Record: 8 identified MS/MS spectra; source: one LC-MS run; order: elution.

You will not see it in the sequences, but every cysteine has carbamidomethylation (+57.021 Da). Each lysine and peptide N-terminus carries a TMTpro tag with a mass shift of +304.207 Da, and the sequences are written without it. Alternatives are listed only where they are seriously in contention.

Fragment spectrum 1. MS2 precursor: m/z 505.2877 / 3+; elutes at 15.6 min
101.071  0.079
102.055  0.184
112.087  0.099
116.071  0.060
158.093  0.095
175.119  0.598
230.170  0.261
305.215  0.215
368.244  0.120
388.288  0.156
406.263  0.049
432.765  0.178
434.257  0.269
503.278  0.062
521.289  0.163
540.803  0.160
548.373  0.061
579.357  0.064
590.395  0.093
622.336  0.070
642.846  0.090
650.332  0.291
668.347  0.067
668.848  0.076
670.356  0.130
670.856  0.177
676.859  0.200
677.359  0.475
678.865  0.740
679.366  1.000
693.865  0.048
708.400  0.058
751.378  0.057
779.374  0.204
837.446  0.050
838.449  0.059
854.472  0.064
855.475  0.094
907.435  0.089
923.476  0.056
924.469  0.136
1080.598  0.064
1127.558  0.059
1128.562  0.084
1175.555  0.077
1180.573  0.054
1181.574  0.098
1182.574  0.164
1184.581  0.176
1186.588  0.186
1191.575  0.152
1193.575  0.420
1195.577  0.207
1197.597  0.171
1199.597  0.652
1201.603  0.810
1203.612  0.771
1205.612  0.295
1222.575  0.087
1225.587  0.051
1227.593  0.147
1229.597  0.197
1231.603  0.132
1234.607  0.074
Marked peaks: 101.071 [imm Q], 102.055 [imm E], 112.087 [imm R-NH3], 158.093 [y1-NH3], 175.119 [y1], 305.215 [cleaved tag], 368.244 [y3(2+)], 406.263 [a1], 432.765 [y4(2+)], 434.257 [b1], 503.278 [b2-H2O], 521.289 [b2], 540.803 [y6(2+)], 590.395 [y2-NH3], 622.336 [a3], 650.332 [b3], 751.378 [a4], 779.374 [b4], 907.435 [b5], 1080.598 [y6]
Candidates:
1. ESEEQKR (confidence 0.99)

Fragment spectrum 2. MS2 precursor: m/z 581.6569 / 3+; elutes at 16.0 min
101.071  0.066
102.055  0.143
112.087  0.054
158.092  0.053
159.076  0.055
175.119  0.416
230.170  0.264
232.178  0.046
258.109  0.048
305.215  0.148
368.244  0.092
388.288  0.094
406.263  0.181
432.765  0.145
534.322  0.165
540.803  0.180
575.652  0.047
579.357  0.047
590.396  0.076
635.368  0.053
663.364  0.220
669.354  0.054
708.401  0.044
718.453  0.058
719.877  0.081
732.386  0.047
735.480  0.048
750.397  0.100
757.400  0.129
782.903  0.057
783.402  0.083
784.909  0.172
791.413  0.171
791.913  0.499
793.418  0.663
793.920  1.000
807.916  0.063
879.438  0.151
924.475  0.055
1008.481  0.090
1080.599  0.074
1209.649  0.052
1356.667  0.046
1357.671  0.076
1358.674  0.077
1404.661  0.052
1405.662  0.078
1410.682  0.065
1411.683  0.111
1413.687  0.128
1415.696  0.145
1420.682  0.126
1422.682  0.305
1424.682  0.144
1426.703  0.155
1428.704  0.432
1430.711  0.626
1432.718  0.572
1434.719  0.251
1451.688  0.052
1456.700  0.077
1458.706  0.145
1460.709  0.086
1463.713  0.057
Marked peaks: 101.071 [imm Q], 102.055 [imm E], 112.087 [imm R-NH3], 158.092 [y1-NH3], 175.119 [y1], 305.215 [cleaved tag], 368.244 [y3(2+)], 406.263 [b1], 432.765 [y4(2+)], 534.322 [b2], 540.803 [y6(2+)], 575.652 [parent-H2O(3+)], 590.396 [y2-NH3], 635.368 [a3], 663.364 [b3], 669.354 [y8(2+)], 718.453 [y3-NH3], 732.386 [b4-H2O], 735.480 [y3], 750.397 [b4], 879.438 [b5], 1008.481 [b6], 1080.599 [y6], 1209.649 [y7]
Candidates:
1. TQESEEQKR (confidence 0.99)

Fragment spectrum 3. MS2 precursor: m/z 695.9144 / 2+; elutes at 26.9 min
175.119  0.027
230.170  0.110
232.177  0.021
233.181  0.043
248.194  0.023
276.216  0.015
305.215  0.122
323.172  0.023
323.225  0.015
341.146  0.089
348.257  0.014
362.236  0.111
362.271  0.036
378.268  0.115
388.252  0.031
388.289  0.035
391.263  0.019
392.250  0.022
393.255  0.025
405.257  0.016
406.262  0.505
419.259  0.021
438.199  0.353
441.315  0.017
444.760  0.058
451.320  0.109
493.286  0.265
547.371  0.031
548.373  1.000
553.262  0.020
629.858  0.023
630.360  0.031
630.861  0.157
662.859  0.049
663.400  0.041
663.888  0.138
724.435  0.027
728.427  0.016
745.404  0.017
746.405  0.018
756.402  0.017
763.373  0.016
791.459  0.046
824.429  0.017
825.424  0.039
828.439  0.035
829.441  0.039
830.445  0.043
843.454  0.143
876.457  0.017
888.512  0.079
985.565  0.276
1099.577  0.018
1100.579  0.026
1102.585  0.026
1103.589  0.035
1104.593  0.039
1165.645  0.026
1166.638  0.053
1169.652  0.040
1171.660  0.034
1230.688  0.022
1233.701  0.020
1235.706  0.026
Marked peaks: 305.215 [cleaved tag], 323.172 [PPGA internal], 341.146 [PGAD internal], 378.268 [a1], 406.262 [b1], 438.199 [PPGAD internal], 444.760 [y6(2+)], 451.320 [y1], 493.286 [y7(2+)], 548.373 [y2], 663.400 [y3], 728.427 [b5], 791.459 [y5], 843.454 [b6], 888.512 [y6], 985.565 [y7]
Candidates:
1. TPPGADPK (confidence 0.99)

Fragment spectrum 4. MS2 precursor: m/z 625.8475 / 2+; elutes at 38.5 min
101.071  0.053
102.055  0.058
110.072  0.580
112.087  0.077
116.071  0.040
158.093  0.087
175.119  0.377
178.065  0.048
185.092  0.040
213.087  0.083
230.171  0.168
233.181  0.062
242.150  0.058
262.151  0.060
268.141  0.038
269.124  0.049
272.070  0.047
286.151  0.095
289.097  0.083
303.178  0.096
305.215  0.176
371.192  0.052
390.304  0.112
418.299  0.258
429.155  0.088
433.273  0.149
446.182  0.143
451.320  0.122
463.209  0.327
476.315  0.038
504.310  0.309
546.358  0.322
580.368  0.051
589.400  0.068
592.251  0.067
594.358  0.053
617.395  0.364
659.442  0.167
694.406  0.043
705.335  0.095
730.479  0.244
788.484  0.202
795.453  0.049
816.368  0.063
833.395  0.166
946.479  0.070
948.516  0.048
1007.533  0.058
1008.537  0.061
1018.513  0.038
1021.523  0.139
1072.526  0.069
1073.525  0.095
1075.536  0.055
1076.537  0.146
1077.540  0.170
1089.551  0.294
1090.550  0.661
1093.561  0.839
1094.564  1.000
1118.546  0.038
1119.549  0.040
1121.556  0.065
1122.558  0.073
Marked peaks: 101.071 [imm Q], 102.055 [imm E], 112.087 [imm R-NH3], 158.093 [y1-NH3], 175.119 [y1], 286.151 [y2-NH3], 303.178 [y2], 305.215 [cleaved tag], 371.192 [QLE internal], 390.304 [a1], 418.299 [b1], 446.182 [y3-NH3], 463.209 [y3], 546.358 [b2], 592.251 [y4], 659.442 [b3], 705.335 [y5], 788.484 [b4], 816.368 [y6-NH3], 833.395 [y6], 948.516 [b5]
Candidates:
1. LQLECQR (confidence 0.99)
Probably co-isolated: QAILHPDTNEK, 3+, precursor 625.36. Ions: 451.320 [y1], 504.310 [b2], 617.395 [b3], 694.406 [y3], 730.479 [b4], 795.453 [y4], 1007.533 [y6]

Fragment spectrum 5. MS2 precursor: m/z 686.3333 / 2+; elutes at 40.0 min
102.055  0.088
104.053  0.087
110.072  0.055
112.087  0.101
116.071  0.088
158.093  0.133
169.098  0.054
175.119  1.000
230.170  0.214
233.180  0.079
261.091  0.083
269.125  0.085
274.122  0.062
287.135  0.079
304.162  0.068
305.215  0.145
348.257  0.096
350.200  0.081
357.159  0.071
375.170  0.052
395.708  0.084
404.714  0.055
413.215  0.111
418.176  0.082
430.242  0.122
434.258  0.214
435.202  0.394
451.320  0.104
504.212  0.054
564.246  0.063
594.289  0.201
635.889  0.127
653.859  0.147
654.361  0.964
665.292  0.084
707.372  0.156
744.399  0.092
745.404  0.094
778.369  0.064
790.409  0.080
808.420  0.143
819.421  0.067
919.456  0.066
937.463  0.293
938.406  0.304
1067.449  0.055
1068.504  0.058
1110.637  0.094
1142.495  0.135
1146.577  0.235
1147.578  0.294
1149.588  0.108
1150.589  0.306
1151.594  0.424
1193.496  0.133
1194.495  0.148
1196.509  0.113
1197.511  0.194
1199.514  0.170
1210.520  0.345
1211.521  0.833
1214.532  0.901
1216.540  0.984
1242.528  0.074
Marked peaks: 102.055 [imm E], 104.053 [imm M], 112.087 [imm R-NH3], 158.093 [y1-NH3], 175.119 [y1], 287.135 [y2-NH3], 304.162 [y2], 305.215 [cleaved tag], 357.159 [CLT-H2O internal], 375.170 [CLT internal], 418.176 [y3-NH3], 434.258 [b1], 435.202 [y3], 504.212 [CLTE internal], 564.246 [y4], 594.289 [b2], 665.292 [y5], 707.372 [b3], 790.409 [b4-H2O], 808.420 [b4], 919.456 [b5-H2O], 937.463 [b5], 938.406 [y7], 1068.504 [b6]
Candidates:
1. ECLTEMER (confidence 0.99)

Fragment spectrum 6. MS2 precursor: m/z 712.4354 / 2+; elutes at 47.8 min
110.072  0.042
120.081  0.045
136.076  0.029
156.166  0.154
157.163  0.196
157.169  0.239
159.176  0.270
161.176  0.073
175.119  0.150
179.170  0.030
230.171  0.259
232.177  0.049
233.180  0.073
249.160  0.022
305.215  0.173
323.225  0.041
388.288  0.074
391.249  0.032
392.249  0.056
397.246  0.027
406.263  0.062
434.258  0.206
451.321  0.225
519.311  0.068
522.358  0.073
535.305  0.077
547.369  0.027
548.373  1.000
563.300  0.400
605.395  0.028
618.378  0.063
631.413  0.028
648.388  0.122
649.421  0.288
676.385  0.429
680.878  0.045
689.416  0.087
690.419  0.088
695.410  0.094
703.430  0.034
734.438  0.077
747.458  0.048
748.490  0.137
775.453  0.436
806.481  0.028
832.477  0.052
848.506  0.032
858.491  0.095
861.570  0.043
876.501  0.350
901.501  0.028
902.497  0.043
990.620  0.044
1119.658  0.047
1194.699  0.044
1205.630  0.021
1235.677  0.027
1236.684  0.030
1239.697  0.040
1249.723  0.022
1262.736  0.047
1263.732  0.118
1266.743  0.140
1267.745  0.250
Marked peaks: 305.215 [cleaved tag], 406.263 [a1], 434.258 [b1], 451.321 [y1], 535.305 [a2], 548.373 [y2], 563.300 [b2], 631.413 [y3-H2O], 648.388 [a3], 649.421 [y3], 676.385 [b3], 703.430 [parent-H2O(2+)], 747.458 [a4], 748.490 [y4], 775.453 [b4], 848.506 [a5], 858.491 [b5-H2O], 861.570 [y5], 876.501 [b5], 990.620 [y6]
Candidates:
1. EEIVTPK (confidence 0.99)

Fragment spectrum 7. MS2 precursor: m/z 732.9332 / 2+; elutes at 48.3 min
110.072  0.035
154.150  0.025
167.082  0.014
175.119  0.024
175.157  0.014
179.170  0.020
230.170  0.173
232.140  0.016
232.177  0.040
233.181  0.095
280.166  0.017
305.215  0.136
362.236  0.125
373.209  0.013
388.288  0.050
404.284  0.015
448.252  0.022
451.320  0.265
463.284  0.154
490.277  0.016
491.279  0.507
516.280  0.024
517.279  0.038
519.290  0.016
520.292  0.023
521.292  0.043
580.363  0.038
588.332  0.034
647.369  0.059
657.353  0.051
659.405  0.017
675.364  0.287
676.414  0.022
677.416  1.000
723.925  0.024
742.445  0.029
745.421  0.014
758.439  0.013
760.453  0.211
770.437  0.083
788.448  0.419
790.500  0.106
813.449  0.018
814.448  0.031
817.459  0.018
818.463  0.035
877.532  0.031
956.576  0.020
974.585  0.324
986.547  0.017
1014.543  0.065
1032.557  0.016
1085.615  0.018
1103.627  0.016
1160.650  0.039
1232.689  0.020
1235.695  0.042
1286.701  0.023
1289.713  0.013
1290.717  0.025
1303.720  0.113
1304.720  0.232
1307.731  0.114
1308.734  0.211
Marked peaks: 305.215 [cleaved tag], 362.236 [b1], 451.320 [y1], 463.284 [a2], 491.279 [b2], 580.363 [y2], 588.332 [b3], 647.369 [a4], 657.353 [b4-H2O], 659.405 [y3-H2O], 675.364 [b4], 677.416 [y3], 723.925 [parent-H2O(2+)], 760.453 [a5], 770.437 [b5-H2O], 788.448 [b5], 790.500 [y4], 877.532 [y5], 956.576 [y6-H2O], 974.585 [y6], 986.547 [a7], 1014.543 [b7], 1085.615 [y7-H2O], 1103.627 [y7]
Candidates:
1. GEPSLPEK (confidence 0.99)

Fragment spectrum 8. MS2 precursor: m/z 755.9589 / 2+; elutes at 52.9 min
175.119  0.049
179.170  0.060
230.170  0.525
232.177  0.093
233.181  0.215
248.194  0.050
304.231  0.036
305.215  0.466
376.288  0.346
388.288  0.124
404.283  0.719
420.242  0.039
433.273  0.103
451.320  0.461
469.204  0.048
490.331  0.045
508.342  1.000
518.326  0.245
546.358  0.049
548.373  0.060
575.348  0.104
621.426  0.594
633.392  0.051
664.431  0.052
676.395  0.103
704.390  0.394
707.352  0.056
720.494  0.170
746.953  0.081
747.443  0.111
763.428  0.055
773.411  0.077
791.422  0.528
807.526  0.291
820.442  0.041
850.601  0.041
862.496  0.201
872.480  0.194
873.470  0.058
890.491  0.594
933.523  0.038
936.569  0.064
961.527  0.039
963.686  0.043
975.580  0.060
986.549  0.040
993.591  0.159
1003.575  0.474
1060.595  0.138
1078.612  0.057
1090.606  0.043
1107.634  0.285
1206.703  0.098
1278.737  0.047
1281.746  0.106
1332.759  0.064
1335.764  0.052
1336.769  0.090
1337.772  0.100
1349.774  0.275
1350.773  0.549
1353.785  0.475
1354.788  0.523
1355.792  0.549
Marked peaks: 305.215 [cleaved tag], 376.288 [a1], 404.283 [b1], 451.320 [y1], 490.331 [a2], 508.342 [y2], 518.326 [b2], 575.348 [b3], 621.426 [y3], 676.395 [a4], 704.390 [b4], 720.494 [y4], 746.953 [parent-H2O(2+)], 747.443 [parent-NH3(2+)], 763.428 [a5], 773.411 [b5-H2O], 791.422 [b5], 807.526 [y5], 862.496 [a6], 872.480 [b6-H2O], 873.470 [b6-NH3], 890.491 [b6], 936.569 [y6], 975.580 [y7-H2O], 986.549 [b7-NH3], 993.591 [y7], 1003.575 [b7], 1060.595 [b8], 1090.606 [y8-NH3], 1107.634 [y8]
Candidates:
1. VNGESVIGK (confidence 0.99)

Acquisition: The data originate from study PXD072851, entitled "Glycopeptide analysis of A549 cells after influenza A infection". Digest: trypsin. The technique used to fragment the peptides was HCD.